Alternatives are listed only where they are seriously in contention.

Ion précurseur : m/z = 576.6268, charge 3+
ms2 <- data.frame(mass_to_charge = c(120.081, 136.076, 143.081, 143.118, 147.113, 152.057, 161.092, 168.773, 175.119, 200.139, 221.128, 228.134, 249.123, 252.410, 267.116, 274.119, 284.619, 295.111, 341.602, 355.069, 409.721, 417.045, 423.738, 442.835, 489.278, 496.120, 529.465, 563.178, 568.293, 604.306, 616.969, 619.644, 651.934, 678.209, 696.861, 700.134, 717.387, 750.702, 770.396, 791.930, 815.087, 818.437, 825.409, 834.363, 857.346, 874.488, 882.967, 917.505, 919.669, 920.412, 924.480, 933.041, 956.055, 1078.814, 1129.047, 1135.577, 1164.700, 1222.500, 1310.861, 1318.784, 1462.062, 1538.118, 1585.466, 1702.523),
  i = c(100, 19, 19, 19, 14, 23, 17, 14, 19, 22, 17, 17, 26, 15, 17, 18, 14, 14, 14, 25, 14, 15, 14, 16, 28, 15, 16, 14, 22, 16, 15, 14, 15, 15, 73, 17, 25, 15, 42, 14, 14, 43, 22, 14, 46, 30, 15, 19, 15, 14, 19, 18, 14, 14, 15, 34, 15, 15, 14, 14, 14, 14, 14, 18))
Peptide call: STFSGISMVTLDKEGR 0.99
Modified residues: none | Calculated monoisotopic mass: 1726.8560 Da | Error: +1.5 ppm | Matched intensity: 34% | Bond coverage: 9 of 15 | Source protein: Uncharacterized protein (CHLRE_02g086600v5, A8I8N5) | Location: 182-197 | Organism: Chlamydomonas reinhardtii | Stretches of unproven order: S1-T2, S4-I6, S7-M8, K13-G15
Assigned peaks: 175.119 is y1, 489.278 is y4, 604.306 is y5, 717.387 is y6, 818.437 is y7, 409.721 is y7^2+, 917.505 is y8, 1135.577 is y10, 568.293 is y10^2+, 696.861 is y13^2+, 770.396 is y14^2+, 161.092 is a2, 120.081 is immonium F

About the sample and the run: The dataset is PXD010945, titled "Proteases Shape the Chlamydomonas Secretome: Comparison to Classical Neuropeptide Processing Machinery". The sample under study is from Chlamydomonas reinhardtii. Sample conditions: material: soluble secretome of mating gametes; extract: SDS-PAGE gel slice, tryptic digest. Digestion enzyme: trypsin. The data come from Orbitrap Fusion.